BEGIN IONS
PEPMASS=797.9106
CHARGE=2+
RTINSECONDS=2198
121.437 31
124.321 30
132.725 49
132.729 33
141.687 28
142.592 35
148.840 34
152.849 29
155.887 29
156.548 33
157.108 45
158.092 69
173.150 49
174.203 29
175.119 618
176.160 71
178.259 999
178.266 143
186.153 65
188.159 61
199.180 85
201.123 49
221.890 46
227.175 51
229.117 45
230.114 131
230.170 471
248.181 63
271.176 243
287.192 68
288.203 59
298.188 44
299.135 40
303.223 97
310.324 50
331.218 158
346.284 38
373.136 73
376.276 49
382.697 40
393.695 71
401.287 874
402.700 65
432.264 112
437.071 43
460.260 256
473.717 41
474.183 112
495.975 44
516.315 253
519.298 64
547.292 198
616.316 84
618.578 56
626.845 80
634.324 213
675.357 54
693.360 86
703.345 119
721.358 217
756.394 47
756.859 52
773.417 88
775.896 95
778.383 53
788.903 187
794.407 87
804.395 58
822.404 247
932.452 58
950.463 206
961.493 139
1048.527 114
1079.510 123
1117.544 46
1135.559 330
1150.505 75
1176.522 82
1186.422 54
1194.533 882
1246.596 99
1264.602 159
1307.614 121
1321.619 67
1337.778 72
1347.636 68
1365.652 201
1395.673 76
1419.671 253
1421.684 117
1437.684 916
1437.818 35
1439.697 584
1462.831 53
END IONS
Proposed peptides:
#1 [TMT6plex]-TESSSTQEDIIR, probability 99%
Modified residues: a TMT 6/10/11-plex tag on the N-terminus; Molecular formula: C62[13C]4H112N17[15N]O27; Precursor mass error: +1.1 ppm; Explained intensity: 59%; Cleavages seen: 11 of 11; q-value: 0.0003
Peak assignments:
157.108,y1-H2O
158.092,y1-NH3
175.119,y1
199.180,int(II-CO)
201.123,int(DI-CO)
227.175,int(II)
229.117,int(DI)
230.114,int(TQ)
230.170,intact tag
271.176,y2-NH3
288.203,y2
303.223,a1
331.218,b1
373.136,int(QED)
401.287,y3
432.264,a2
460.260,b2
474.183,int(TQED)
516.315,y4
519.298,a3
547.292,b3
616.316,b4-H2O
634.324,b4
693.360,a5
703.345,b5-H2O
721.358,b5
756.394,y6-NH3
773.417,y6
788.903,precursor-H2O 2+
794.407,a6
804.395,b6-H2O
822.404,b6
932.452,b7-H2O
950.463,b7
961.493,y8
1048.527,y9
1079.510,b8
1117.544,y10-H2O
1135.559,y10
1176.522,b9-H2O
1194.533,b9
1246.596,y11-H2O
1264.602,y11
1307.614,b10

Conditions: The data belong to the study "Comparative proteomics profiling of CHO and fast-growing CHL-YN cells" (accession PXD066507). Organism: Cricetulus griseus. The sample: tmt channels: CHO-K1-IgG cells, CHL-YN-IgG cells, lung tissue (triplicates); fraction: 23. Protein digestion was performed with trypsin. Mass spectrometer Orbitrap Fusion Lumos, fragmentation HCD.